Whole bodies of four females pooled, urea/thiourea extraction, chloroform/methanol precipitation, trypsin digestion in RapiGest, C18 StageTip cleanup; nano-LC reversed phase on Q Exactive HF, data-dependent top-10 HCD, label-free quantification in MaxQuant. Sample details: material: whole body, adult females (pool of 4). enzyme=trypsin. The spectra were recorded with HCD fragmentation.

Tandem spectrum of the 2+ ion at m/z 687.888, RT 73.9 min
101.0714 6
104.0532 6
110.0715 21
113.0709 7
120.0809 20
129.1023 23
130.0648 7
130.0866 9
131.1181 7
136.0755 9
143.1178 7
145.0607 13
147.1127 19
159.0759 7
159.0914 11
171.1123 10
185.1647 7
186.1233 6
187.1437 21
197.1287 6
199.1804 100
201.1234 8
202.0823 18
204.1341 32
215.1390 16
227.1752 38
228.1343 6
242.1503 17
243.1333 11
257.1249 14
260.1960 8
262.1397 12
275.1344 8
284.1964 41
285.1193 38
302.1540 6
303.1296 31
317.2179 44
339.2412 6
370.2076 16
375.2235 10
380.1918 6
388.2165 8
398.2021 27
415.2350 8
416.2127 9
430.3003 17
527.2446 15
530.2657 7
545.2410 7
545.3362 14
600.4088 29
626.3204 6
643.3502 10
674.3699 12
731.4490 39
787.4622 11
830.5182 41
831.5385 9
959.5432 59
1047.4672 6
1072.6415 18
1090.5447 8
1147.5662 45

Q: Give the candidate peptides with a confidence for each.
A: SGGTLEVMGLILGK
How sure: near certain, 99%

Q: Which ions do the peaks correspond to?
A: immonium M (104.0532), y(1)-H2O (129.1023), y(1)-NH3 (130.0866), internal GL-CO (143.1178), b(2) (145.0607), y(1) (147.1127), internal GT (159.0759), internal GL (171.1123), y(2)-H2O (186.1233), internal TL-CO (187.1437), internal TL-H2O (197.1287), b(3) (202.0823), y(2) (204.1341), internal TL (215.1390), internal LE (243.1333), a(4) (275.1344), b(4)-H2O (285.1193), internal MGL (302.1540), b(4) (303.1296), y(3) (317.2179), a(5) (388.2165), b(5)-H2O (398.2021), b(5) (416.2127), y(4) (430.3003), b(6)-H2O (527.2446), y(6) (600.4088), y(7) (731.4490), y(8) (830.5182), y(10) (1072.6415)
Probable second peptide in the scan: LLGMGDIEGLIDK/2 at m/z 687.37, with b(2) (227.1752), y(2) (262.1397), b(3) (284.1964), y(3) (375.2235), b(4) (415.2350), y(6) (674.3699), y(10) (1090.5447), y(11) (1147.5662)